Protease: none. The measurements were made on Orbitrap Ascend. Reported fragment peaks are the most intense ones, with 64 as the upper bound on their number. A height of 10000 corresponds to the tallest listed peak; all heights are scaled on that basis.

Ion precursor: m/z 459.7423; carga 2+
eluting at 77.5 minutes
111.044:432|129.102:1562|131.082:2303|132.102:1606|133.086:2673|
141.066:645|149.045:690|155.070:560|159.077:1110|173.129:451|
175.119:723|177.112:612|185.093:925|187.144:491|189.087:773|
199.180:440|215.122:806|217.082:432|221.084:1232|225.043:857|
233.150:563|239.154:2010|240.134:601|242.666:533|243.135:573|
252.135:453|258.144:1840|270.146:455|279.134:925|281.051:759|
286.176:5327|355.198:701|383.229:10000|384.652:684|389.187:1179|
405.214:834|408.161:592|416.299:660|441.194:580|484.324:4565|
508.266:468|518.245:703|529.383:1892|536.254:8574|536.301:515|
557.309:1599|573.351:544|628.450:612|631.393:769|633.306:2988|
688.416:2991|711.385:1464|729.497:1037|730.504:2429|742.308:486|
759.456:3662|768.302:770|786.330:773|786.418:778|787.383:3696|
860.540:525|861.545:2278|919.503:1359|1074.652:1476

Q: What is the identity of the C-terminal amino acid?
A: Leucine or isoleucine (L/I)

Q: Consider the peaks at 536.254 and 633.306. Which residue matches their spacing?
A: The peaks are 97.052 apart, matching proline (P) with residue mass 97.053.

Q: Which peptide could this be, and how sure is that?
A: KEFMPPGL
Estimated confidence: 99%
Competing matches: -

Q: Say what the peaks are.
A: 132.102 y1 | 240.134 b2-H2O | 252.135 PPG internal | 258.144 b2 | 286.176 y3 | 383.229 y4 | 405.214 b3 | 408.161 EFM internal | 518.245 b4-H2O | 536.254 b4 | 633.306 b5 | 787.383 b7

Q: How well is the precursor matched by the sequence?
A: Calculated m/z: 459.7413; error: +2.1 ppm.

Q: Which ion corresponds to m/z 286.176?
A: Peak at m/z 286.176, assigned y3: the last 3 residues (PGL), charge 1+.

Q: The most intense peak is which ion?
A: The signal at m/z 383.229 is annotated y4: the last 4 residues (PPGL), charge 1+.

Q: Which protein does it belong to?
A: Serine--tRNA ligase, cytoplasmic (SARS1, P49591), residues 457 to 464.